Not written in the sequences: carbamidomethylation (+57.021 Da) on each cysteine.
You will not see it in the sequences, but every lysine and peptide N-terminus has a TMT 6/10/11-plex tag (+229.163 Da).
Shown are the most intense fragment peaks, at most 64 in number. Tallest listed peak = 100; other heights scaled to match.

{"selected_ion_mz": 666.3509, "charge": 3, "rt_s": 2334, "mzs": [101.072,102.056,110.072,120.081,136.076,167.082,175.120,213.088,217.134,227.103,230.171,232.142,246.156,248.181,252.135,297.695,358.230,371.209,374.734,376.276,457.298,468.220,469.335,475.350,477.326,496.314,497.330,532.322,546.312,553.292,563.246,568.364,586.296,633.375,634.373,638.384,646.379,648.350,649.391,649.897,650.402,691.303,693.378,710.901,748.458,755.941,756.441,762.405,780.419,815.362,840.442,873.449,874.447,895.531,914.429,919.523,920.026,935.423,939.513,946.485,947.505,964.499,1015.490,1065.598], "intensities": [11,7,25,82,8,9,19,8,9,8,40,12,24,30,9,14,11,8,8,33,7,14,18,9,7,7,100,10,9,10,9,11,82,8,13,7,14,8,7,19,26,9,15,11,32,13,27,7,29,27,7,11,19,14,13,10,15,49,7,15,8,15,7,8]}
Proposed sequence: GPLPPGFSTVNDPQDAR, 99%
Modified residues: only the fixed ones
Elemental formula: C85[13C]4H138N23[15N]O28
Calculated mass: 1996.0217 Da
Bonds covered: 9 of 16
Residues the ladder does not order: G1-L3, P4-G6, N11-D12, P13-D15
Peaks accounted for: b3 (497.330), y5 (586.296), immonium F (120.081), whole tag (230.171), b6 (748.458), y7 (815.362), y2 (246.156), y1 (175.120), a3 (469.335), b7 (895.531), y8 (914.429), immonium Q (101.072), int PPG (252.135), b9-H2O (1065.598), y9 (1015.490)

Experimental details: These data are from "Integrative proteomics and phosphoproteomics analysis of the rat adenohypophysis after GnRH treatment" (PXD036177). The sample comes from Rattus norvegicus. Recorded for this sample: material: adenohypophysis; multiplexed conditions: negative control and GnRH (gonadorelin) treated. Protease used: trypsin. Spectra were acquired by HCD fragmentation; the instrument was Q Exactive HF.